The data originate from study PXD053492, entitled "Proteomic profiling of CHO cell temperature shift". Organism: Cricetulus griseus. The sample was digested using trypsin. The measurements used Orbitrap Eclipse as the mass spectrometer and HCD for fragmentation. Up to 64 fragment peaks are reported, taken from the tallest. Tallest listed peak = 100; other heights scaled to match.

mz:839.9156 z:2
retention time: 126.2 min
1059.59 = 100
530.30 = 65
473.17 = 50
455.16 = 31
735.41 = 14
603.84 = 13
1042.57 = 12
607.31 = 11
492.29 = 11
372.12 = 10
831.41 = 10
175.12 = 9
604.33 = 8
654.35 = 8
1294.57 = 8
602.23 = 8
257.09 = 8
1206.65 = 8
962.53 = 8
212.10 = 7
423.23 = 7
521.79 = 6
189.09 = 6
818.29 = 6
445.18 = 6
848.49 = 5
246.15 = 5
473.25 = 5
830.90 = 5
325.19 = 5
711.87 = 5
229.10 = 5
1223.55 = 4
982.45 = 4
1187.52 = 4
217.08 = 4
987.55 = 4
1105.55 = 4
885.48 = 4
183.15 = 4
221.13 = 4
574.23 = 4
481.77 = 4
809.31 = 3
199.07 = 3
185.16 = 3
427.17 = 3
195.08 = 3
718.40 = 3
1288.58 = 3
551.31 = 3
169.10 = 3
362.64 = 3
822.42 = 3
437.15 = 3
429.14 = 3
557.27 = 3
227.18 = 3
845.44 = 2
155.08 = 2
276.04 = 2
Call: C[Pyro-carbamidomethyl]LDTFPNLKDFVAR
Reliability: 0.75
What each peak is: y1 = 175.12, DT-CO internal = 189.09, DT-H2O internal = 199.07, PN internal = 212.10, DT internal = 217.08, a2 = 229.10, y2 = 246.15, b2 = 257.09, PNL internal = 325.19, b3 = 372.12, b4-H2O = 455.16, b4 = 473.17, y8-NH3++ = 473.25, y8++ = 481.77, y4 = 492.29, y9-NH3++ = 521.79, y9++ = 530.30, b5-H2O = 602.23, y10++ = 603.84, y5 = 607.31, y11++ = 654.35, y12++ = 711.87, y6-NH3 = 718.40, y6 = 735.41, parent-H2O++ = 830.90, parent-NH3++ = 831.41, y7 = 848.49, y8 = 962.53, y9-NH3 = 1042.57, y9 = 1059.59, b10 = 1187.52, y10 = 1206.65